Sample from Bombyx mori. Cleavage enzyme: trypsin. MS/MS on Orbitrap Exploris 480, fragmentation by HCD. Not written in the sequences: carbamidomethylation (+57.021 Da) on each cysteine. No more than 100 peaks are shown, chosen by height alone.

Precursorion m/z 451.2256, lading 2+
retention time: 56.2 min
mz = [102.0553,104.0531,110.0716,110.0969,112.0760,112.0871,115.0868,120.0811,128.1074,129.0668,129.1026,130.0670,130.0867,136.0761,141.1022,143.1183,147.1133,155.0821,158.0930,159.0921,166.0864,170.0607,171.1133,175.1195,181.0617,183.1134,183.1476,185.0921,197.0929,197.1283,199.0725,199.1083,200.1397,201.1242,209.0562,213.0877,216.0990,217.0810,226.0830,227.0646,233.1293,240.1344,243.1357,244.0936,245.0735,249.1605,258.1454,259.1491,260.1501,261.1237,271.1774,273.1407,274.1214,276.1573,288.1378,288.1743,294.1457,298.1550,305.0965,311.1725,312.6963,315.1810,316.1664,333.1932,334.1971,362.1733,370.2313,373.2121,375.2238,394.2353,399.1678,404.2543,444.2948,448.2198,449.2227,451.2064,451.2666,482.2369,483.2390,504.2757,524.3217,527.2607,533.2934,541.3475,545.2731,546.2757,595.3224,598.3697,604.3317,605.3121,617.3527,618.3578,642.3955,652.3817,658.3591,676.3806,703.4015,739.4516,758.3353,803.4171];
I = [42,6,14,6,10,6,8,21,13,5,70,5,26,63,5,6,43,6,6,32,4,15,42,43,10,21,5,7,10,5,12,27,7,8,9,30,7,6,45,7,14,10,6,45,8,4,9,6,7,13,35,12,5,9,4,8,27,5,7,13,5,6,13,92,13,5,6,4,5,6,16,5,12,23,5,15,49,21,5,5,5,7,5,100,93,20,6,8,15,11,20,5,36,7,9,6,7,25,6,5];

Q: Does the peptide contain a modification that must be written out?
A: Modifications to report: none.

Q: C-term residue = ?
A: Lysine, i.e. K.

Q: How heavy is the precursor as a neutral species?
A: That works out to 900.437 Da: (m/z − 1.00728) × 2.

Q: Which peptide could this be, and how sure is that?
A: {"ENIPDWK": "secure"}

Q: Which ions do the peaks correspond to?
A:
  147.1133 y1 +K
  333.1932 y2 +W
  448.2198 y3 +D
  545.2731 y4 +P
  273.1407 y4²⁺
  658.3591 y5 +I
  244.0936 b2 +EN
  129.1026 y1-H2O
  130.0867 y1-NH3
  315.1810 y2-H2O
  316.1664 y2-NH3
  527.2607 y4-H2O
  226.0830 b2-H2O
  227.0646 b2-NH3
  102.0553 a1
  216.0990 a2
  399.1678 int(PDW)
  159.0921 imm W
  334.1971 y2 isotope
  449.2227 y3 isotope
  546.2757 y4 isotope
Likely also present: EVDRLEDELVAEKEK, charge 4, m/z 451.24; its peaks: y2 276.1573, y3 404.2543, y4 533.2934, y5 604.3317, y6 703.4015